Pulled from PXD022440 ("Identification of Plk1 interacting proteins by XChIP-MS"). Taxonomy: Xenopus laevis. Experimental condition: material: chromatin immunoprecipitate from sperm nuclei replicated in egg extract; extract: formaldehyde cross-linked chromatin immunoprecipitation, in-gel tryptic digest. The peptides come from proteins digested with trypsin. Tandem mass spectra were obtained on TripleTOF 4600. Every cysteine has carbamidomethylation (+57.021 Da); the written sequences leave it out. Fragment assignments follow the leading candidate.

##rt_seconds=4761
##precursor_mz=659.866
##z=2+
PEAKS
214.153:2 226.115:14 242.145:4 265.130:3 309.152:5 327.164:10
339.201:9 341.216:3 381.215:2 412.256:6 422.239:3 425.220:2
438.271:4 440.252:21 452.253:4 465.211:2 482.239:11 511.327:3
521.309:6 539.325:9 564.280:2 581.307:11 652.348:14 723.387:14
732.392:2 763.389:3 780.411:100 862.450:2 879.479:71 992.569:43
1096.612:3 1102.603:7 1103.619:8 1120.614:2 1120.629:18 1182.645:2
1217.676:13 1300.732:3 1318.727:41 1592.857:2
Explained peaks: y3 = 425.220, y4 = 482.239, y5 = 581.307, y6 = 652.348, y7 = 723.387, y8 = 780.411, y9 = 879.479, y10 = 992.569, y11 = 1120.614, y12 = 1217.676, b3 = 327.164, b4 = 440.252, b5 = 539.325, y4-17 = 465.211, y5-17 = 564.280, y8-17 = 763.389, y9-17 = 862.450, y11-18 = 1102.603, b3-18 = 309.152, b4-18 = 422.239, b5-18 = 521.309, a5 = 511.327, parent = 1318.727
Best hit: TPQLVGAAVGYSR (99%)
Modified residues: none
Calculated mass: 1317.7041 Da
Share of listed intensity explained: 81%
Bond coverage: 10 of 12
Measured neutral mass: 1317.717 Da
Order taken from the database: Y11-R13